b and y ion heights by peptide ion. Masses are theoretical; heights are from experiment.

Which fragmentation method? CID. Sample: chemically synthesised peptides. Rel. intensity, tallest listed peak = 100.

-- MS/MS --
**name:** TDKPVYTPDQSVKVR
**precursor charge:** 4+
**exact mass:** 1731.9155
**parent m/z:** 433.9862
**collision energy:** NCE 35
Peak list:
1017.489 [1] "b9"
928.521 [1] "y8"
902.462 [1] "b8"
831.468 [1] "y7"
805.409 [12] "b7"
758.928 [1] "y13++"
730.375 [1] "b13++"
716.441 [2] "y6"
704.361 [21] "b6"
694.880 [2] "y12++"
666.328 [1] "b12++"
646.354 [1] "y11++"
616.793 [1] "b11++"
596.820 [11] "y10++"
588.383 [25] "y5"
573.277 [4] "b10++"
544.630 [7] "y14+++"
541.298 [21] "b5"
520.275 [15] "b14+++"
515.288 [67] "y9++"
509.248 [5] "b9++"
506.288 [51] "y13+++"
487.252 [2] "b13+++"
451.735 [60] "b8++"
442.230 [2] "b4"
416.238 [11] "y7++"
403.208 [100] "b7++"
402.282 [10] "y3"
398.216 [14] "y10+++"
358.724 [24] "y6++"
294.695 [1] "y5++"
274.187 [4] "y2"
271.153 [5] "b5++"
251.179 [3] "y4++"
239.485 [1] "y6+++"
221.618 [1] "b4++"
217.082 [11] "b2"
201.645 [2] "y3++"
175.119 [3] "y1"
173.092 [3] "b3++"

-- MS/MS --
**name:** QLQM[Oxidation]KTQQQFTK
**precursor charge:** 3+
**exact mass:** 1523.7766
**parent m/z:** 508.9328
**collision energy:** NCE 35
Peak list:
1130.562 [1] "b9"
1008.547 [1] "y8"
1002.504 [1] "b8"
880.452 [8] "y7"
874.445 [1] "b7"
779.405 [15] "y6"
746.387 [1] "b6"
698.866 [10] "y11++"
689.843 [17] "b11++"
651.346 [41] "y5"
645.339 [2] "b5"
642.324 [62] "y10++"
639.319 [3] "b10++"
578.295 [100] "y9++"
565.785 [1] "b9++"
523.287 [14] "y4"
517.244 [1] "b4"
501.755 [2] "b8++"
440.730 [18] "y7++"
437.726 [4] "b7++"
395.229 [10] "y3"
390.206 [6] "y6++"
373.697 [5] "b6++"
370.208 [1] "b3"
326.177 [3] "y5++"
323.173 [1] "b5++"
262.147 [1] "y4++"
248.160 [6] "y2"
242.150 [6] "b2"
198.118 [1] "y3++"
147.113 [2] "y1"

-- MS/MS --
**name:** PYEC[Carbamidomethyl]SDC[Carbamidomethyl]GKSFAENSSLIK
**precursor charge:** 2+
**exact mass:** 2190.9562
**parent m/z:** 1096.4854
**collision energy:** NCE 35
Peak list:
1932.774 [13] "b17"
1931.847 [2] "y17"
1819.690 [6] "b16"
1802.805 [14] "y16"
1732.658 [8] "b15"
1645.626 [15] "b14"
1642.774 [19] "y15"
1555.742 [17] "y14"
1531.583 [38] "b13"
1440.715 [100] "y13"
1402.540 [32] "b12"
1331.503 [26] "b11"
1280.684 [31] "y12"
1223.663 [12] "y11"
1184.435 [17] "b10"
1097.403 [1] "b9"
1008.536 [34] "y9"
969.308 [14] "b8"
966.891 [53] "b17++"
966.427 [37] "y17++"
912.286 [16] "b7"
910.349 [8] "b16++"
901.906 [49] "y16++"
866.833 [6] "b15++"
861.468 [42] "y8"
823.317 [7] "b14++"
821.891 [2] "y15++"
790.430 [23] "y7"
778.375 [3] "y14++"
766.295 [6] "b13++"
752.256 [78] "b6"
720.861 [4] "y13++"
666.255 [1] "b11++"
661.388 [33] "y6"
637.229 [8] "b5"
612.335 [1] "y11++"
592.721 [2] "b10++"
550.197 [18] "b4"
549.205 [4] "b9++"
548.288 [5] "y10++"
547.345 [13] "y5"
460.313 [6] "y4"
390.166 [12] "b3"
373.281 [3] "y3"

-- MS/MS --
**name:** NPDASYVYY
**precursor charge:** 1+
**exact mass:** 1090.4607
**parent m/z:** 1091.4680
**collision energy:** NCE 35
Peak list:
977.425 [9] "y8"
910.394 [74] "b8"
880.372 [1] "y7"
765.345 [2] "y6"
747.331 [100] "b7"
694.308 [1] "y5"
648.262 [19] "b6"
607.276 [1] "y4"
485.199 [5] "b5"
444.213 [1] "y3"
398.167 [4] "b4"
345.145 [1] "y2"
327.130 [1] "b3"

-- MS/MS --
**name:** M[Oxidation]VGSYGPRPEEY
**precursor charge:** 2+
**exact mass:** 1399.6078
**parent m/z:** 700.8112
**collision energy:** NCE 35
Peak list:
1253.580 [2] "y11"
1219.541 [3] "b11"
1154.511 [62] "y10"
1097.490 [17] "y9"
1090.499 [10] "b10"
1010.458 [29] "y8"
961.456 [1] "b9"
864.403 [43] "b8"
847.394 [100] "y7"
790.373 [38] "y6"
708.302 [1] "b7"
693.320 [1] "y5"
627.293 [1] "y11++"
610.274 [96] "b11++"
577.759 [3] "y10++"
554.228 [11] "b5"
549.249 [1] "y9++"
545.753 [4] "b10++"
537.219 [41] "y4"
505.733 [1] "y8++"
481.232 [1] "b9++"
440.166 [1] "y3"
432.705 [1] "b8++"
424.201 [1] "y7++"
395.690 [1] "y6++"
391.165 [10] "b4"
311.124 [4] "y2"
304.133 [10] "b3"
247.111 [19] "b2"

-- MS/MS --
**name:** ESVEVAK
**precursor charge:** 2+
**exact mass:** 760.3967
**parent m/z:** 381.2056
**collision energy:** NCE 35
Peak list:
632.361 [1] "y6"
615.298 [3] "b6"
545.329 [8] "y5"
544.261 [1] "b5"
446.261 [39] "y4"
445.193 [1] "b4"
317.218 [66] "y3"
316.150 [2] "b3"
273.168 [5] "y5++"
223.634 [1] "y4++"
218.150 [100] "y2"
217.082 [18] "b2"
147.113 [22] "y1"

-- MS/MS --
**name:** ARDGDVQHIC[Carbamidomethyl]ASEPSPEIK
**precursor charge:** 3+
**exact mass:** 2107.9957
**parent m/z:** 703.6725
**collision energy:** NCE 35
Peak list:
1849.813 [1] "b17"
1720.771 [1] "b16"
1623.718 [1] "b15"
1439.633 [6] "b13"
1367.662 [2] "y12"
1310.591 [1] "b12"
1230.604 [16] "y11"
1223.559 [2] "b11"
1152.521 [2] "b10"
1117.519 [72] "y10"
1019.487 [1] "y18++"
992.491 [20] "b9"
981.952 [25] "b18++"
957.489 [35] "y9"
941.436 [13] "y17++"
925.410 [100] "b17++"
886.452 [29] "y8"
883.923 [3] "y16++"
879.407 [45] "b8"
855.412 [3] "y15++"
812.363 [27] "b15++"
799.420 [16] "y7"
797.898 [27] "y14++"
768.847 [6] "b14++"
748.364 [3] "y13++"
742.348 [73] "b7"
720.320 [52] "b13++"
684.335 [25] "y12++"
670.377 [78] "y6"
655.799 [18] "b12++"
615.805 [13] "y11++"
614.289 [13] "b6"
612.283 [30] "b11++"
576.764 [35] "b10++"
573.324 [8] "y5"
559.263 [5] "y10++"
515.221 [56] "b5"
496.749 [54] "b9++"
486.292 [17] "y4"
479.248 [2] "y9++"
440.207 [93] "b8++"
400.213 [2] "y7++"
400.194 [2] "b4"
389.239 [2] "y3"
343.172 [5] "b3"
335.692 [1] "y6++"
307.648 [2] "b6++"
287.166 [1] "y5++"
260.197 [15] "y2"
258.114 [2] "b5++"
228.146 [2] "b2"

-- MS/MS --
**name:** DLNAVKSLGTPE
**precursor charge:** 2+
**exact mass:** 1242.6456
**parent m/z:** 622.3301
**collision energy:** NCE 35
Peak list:
1096.600 [1] "b11"
1015.542 [4] "y10"
999.547 [100] "b10"
901.499 [5] "y9"
898.499 [11] "b9"
841.478 [26] "b8"
830.462 [17] "y8"
731.393 [23] "y7"
728.394 [3] "b7"
641.362 [1] "b6"
603.298 [6] "y6"
564.817 [1] "y11++"
548.803 [3] "b11++"
516.266 [2] "y5"
513.267 [17] "b5"
508.275 [7] "y10++"
500.277 [1] "b10++"
451.253 [1] "y9++"
449.753 [1] "b9++"
421.243 [1] "b8++"
414.198 [12] "b4"
403.182 [8] "y4"
346.161 [7] "y3"
343.161 [4] "b3"
245.113 [68] "y2"
229.118 [1] "b2"

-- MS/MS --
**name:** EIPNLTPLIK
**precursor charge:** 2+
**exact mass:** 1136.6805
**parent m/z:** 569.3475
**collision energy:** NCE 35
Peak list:
1008.645 [1] "y9"
991.582 [1] "b9"
895.561 [14] "y8"
878.498 [1] "b8"
798.508 [1] "y7"
765.414 [1] "b7"
684.465 [1] "y6"
668.361 [1] "b6"
571.381 [1] "y5"
504.826 [1] "y9++"
470.334 [4] "y4"
454.230 [1] "b4"
448.284 [100] "y8++"
399.758 [1] "y7++"
373.281 [1] "y3"
340.187 [1] "b3"
260.197 [1] "y2"
243.134 [3] "b2"

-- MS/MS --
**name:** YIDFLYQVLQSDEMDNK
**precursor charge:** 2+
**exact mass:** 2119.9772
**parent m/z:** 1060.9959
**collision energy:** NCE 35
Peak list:
1974.879 [5] "b16"
1957.921 [1] "y16"
1860.836 [12] "b15"
1844.837 [2] "y15"
1745.809 [15] "b14"
1729.810 [5] "y14"
1614.769 [15] "b13"
1582.742 [12] "y13"
1485.726 [11] "b12"
1469.658 [56] "y12"
1370.699 [18] "b11"
1306.594 [40] "y11"
1283.667 [46] "b10"
1178.536 [39] "y10"
1155.609 [56] "b9"
1079.467 [89] "y9"
1042.524 [78] "b8"
979.464 [2] "y16++"
966.383 [68] "y8"
943.456 [26] "b7"
865.409 [5] "y14++"
838.325 [100] "y7"
815.397 [28] "b6"
791.875 [1] "y13++"
751.293 [31] "y6"
735.332 [2] "y12++"
653.801 [4] "y11++"
652.334 [17] "b5"
636.266 [16] "y5"
589.772 [1] "y10++"
540.237 [2] "y9++"
539.250 [15] "b4"
507.223 [13] "y4"
483.695 [1] "y8++"
392.182 [6] "b3"
376.183 [14] "y3"

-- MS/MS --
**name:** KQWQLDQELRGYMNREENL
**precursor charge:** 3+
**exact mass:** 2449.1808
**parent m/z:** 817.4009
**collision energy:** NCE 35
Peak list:
1879.897 [1] "y15"
1651.786 [1] "y13"
1545.781 [1] "b12"
1382.718 [1] "b11"
1325.696 [1] "b10"
1281.600 [1] "y10"
1169.595 [1] "b9"
1161.550 [49] "y18++"
1160.050 [1] "b18++"
1125.499 [4] "y9"
1103.029 [2] "b17++"
1097.521 [100] "y17++"
1068.478 [1] "y8"
1056.511 [7] "b8"
1038.508 [3] "b16++"
1004.481 [19] "y16++"
973.986 [1] "b15++"
940.452 [18] "y15++"
927.468 [1] "b7"
905.415 [2] "y7"
895.936 [1] "b14++"
883.910 [14] "y14++"
838.914 [1] "b13++"
826.396 [29] "y13++"
799.410 [23] "b6"
774.374 [12] "y6"
773.394 [15] "b12++"
762.367 [4] "y12++"
697.846 [32] "y11++"
691.862 [1] "b11++"
684.383 [1] "b5"
663.352 [1] "b10++"
660.331 [2] "y5"
641.304 [5] "y10++"
585.301 [1] "b9++"
571.299 [1] "b4"
563.253 [1] "y9++"
504.230 [1] "y4"
464.238 [1] "b7++"
453.211 [1] "y7++"
443.240 [2] "b3"
375.187 [1] "y3"
342.695 [1] "b5++"
286.153 [1] "b4++"
257.161 [1] "b2"
246.145 [1] "y2"

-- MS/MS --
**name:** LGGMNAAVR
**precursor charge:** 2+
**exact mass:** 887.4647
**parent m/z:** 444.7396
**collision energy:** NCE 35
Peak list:
775.388 [81] "y8"
718.366 [93] "y7"
714.360 [13] "b8"
661.345 [18] "y6"
615.292 [4] "b7"
544.255 [8] "b6"
530.305 [100] "y5"
473.218 [10] "b5"
416.262 [46] "y4"
388.198 [13] "y8++"
359.687 [31] "y7++"
359.175 [31] "b4"
345.224 [59] "y3"
331.176 [20] "y6++"
274.187 [24] "y2"
265.656 [2] "y5++"
228.134 [16] "b3"
175.119 [22] "y1"
171.113 [24] "b2"